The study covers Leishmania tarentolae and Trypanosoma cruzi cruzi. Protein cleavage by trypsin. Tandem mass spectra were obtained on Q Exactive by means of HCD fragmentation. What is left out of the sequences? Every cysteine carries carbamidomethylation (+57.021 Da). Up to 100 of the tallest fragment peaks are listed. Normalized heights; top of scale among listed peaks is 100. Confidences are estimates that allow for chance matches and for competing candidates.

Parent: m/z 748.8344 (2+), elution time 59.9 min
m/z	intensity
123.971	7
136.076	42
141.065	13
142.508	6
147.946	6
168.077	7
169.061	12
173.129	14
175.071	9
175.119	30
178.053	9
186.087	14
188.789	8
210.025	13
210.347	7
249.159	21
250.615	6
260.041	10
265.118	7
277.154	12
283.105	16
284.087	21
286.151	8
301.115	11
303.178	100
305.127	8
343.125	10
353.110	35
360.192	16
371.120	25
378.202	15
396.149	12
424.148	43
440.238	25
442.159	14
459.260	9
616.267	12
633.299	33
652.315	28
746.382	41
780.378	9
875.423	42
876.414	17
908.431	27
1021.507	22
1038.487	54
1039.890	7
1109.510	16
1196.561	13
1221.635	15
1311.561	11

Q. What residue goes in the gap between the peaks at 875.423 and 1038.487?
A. Here the gap is 163.064, a match for tyrosine (Y) with its residue mass of 163.063.

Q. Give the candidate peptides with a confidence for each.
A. QGDSAYELNTDQR - high, 99%

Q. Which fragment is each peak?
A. imm. Y = 136.076 | b2-H2O = 168.077 | b2-NH3 = 169.061 | y1 = 175.119 | b2 = 186.087 | b3-H2O = 283.105 | b3-NH3 = 284.087 | y2-NH3 = 286.151 | b3 = 301.115 | y2 = 303.178 | b4-NH3 = 371.120 | b5-NH3 = 442.159 | y5-NH3 = 616.267 | y5 = 633.299 | y6 = 746.382 | y7 = 875.423 | y8 = 1038.487 | y9 = 1109.510 | y10 = 1196.561
Likely interfering peptide: IYTVIQQPDHQR, charge 2, m/z 749.39; its peaks: b2 = 277.154 | b3 = 378.202 | y3 = 440.238 | y5 = 652.315 | y6 = 780.378 | y7 = 908.431 | y10 = 1221.635